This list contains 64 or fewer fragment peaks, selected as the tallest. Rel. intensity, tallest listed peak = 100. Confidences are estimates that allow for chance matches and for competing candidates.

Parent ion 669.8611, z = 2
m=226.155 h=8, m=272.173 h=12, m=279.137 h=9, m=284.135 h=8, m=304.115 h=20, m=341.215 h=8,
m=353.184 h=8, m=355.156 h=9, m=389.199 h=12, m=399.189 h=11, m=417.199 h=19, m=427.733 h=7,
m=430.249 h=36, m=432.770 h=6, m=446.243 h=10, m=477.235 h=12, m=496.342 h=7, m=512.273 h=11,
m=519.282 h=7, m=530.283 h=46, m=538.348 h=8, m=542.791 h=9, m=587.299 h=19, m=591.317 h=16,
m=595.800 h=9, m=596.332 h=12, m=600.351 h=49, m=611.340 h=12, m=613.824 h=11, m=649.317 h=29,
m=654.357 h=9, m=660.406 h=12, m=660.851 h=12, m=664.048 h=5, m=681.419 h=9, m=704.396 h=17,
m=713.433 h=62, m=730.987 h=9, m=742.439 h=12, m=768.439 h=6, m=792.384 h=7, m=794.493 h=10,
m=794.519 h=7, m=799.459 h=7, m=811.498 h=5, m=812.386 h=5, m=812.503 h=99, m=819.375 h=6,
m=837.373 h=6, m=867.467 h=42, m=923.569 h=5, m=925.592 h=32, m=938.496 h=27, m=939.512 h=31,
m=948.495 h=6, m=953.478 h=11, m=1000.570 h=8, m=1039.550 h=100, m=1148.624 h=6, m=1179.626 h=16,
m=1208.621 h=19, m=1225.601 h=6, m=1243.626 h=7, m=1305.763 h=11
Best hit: IWTAYLEAIMK
Assignment confidence: confident
Modifications: none
Chemical formula: C64H99N13O16S
Calculated monoisotopic mass: 1337.7053 Da
Precursor error: +1.7 ppm
Matched intensity: 24%
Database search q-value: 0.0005
Protein: WASH complex subunit 5 (WASHC5, Q12768)
Precursor neutral mass: 1337.708 Da
Residues the ladder does not order: I1-W2, E7-A8, I9-K11
Matched peaks:
- 272.173: a2
- 477.235: int(AYLE)
- 591.317: y5
- 660.851: precursor-H2O^2
- 704.396: y6
- 867.467: y7
- 938.496: y8
- 948.495: b8
- 1039.550: y9
- 1208.621: y10-NH3

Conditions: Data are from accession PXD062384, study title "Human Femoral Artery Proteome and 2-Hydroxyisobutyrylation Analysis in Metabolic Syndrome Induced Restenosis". Sample organism: Homo sapiens. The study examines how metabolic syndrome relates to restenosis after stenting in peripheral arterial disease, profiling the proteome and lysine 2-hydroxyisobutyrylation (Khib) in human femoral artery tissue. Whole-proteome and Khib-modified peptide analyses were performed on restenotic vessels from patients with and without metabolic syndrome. The digesting enzyme was trypsin. Data were collected on timsTOF Pro. Multiply charged fragments may be listed at their singly charged m/z, since the data were charge-deconvoluted.